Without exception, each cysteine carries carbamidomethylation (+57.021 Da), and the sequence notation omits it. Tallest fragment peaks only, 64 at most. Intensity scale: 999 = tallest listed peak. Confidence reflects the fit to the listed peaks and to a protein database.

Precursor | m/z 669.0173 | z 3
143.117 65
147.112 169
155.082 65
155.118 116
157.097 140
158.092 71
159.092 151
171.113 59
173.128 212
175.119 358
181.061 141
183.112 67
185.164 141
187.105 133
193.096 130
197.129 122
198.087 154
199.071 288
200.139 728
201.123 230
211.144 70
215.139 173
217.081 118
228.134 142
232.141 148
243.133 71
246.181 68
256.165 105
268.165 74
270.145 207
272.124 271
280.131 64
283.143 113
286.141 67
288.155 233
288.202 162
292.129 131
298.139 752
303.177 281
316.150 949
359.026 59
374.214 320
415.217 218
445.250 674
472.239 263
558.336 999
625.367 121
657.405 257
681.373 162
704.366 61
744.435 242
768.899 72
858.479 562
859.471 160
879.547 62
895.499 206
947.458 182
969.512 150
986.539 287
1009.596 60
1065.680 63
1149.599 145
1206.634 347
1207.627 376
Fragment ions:
mz,ion
558.34,y6
316.15,b3
298.14,b3-H2O
445.25,y5
858.48,y9
175.12,y1
374.21,y4
199.07,b2-H2O
986.54,y10
303.18,y3
272.12,GVD internal
472.24,b5
657.41,y7
744.44,y8
288.16,a3
415.22,b4
969.51,y10-NH3
232.14,y2
1149.60,y11
157.10,VG internal
187.11,SV internal
292.13,YQ internal
217.08,b2
256.17,VVG internal
158.09,y1-NH3
286.14,DLG internal
143.12,LG-CO internal
171.11,LG internal
Putative IDs:
1) [Acetyl]-SSVVGVDLGYQNSVIAAAGR, probability 0.99
Modified residues: acetylation on the N-terminus
Formula: C86H141N25O30
Theoretical neutral mass: 2004.0276 Da
Precursor error: +1.2 ppm
Intensity explained: 60%
Organism: Phaeodactylum tricornutum
Observed mass: 2004.030 Da
Residues the ladder does not order: S1-S2, V6-G9

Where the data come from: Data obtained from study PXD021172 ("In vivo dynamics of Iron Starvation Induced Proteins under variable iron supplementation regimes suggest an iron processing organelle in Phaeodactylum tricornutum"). Species of origin: Phaeodactylum tricornutum. Conditions of this sample: material: cells. Digested with trypsin. For these measurements the instrument was Q Exactive Plus.